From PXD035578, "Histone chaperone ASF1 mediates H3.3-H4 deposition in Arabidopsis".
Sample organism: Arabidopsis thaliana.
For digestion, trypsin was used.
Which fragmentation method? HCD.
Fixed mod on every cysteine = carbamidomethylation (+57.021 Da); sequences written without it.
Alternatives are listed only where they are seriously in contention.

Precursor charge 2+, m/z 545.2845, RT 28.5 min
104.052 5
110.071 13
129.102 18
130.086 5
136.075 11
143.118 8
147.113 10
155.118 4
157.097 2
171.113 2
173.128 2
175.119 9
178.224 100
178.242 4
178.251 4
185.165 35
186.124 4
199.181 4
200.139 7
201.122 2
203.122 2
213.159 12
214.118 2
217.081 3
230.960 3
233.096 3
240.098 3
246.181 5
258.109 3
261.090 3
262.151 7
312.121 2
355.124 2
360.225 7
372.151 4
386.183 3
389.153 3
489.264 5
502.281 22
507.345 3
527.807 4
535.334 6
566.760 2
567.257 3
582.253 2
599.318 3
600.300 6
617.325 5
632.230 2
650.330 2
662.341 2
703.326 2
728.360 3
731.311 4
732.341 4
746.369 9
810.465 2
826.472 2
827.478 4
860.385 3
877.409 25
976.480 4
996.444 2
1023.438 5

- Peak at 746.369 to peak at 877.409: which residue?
  A difference of 131.040 is observed; it matches methionine (M), residue mass 131.040.

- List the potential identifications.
  - LVMEQENVK	99%

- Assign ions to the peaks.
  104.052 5 imm M
110.071 13 ?
129.102 18 y1-H2O
130.086 5 y1-NH3
136.075 11 ?
143.118 8 ?
147.113 10 y1
155.118 4 ?
157.097 2 ?
171.113 2 ?
173.128 2 ?
175.119 9 ?
178.224 100 ?
178.242 4 ?
178.251 4 ?
185.165 35 a2
186.124 4 ?
199.181 4 ?
200.139 7 ?
201.122 2 ?
203.122 2 ?
213.159 12 b2
214.118 2 ?
217.081 3 ?
230.960 3 ?
233.096 3 ?
240.098 3 ?
246.181 5 y2
258.109 3 ?
261.090 3 ?
262.151 7 ?
312.121 2 ?
355.124 2 ?
360.225 7 y3
372.151 4 internal QEN
386.183 3 ?
389.153 3 ?
489.264 5 y4
502.281 22 ?
507.345 3 ?
527.807 4 ?
535.334 6 ?
566.760 2 ?
567.257 3 ?
582.253 2 ?
599.318 3 y5-H2O
600.300 6 y5-NH3
617.325 5 y5
632.230 2 ?
650.330 2 ?
662.341 2 ?
703.326 2 ?
728.360 3 y6-H2O
731.311 4 ?
732.341 4 ?
746.369 9 y6
810.465 2 ?
826.472 2 ?
827.478 4 ?
860.385 3 y7-NH3
877.409 25 y7
976.480 4 y8
996.444 2 ?
1023.438 5 ?

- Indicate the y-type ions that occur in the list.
  y1, y2, y3, y4, y5, y6, y7 and y8.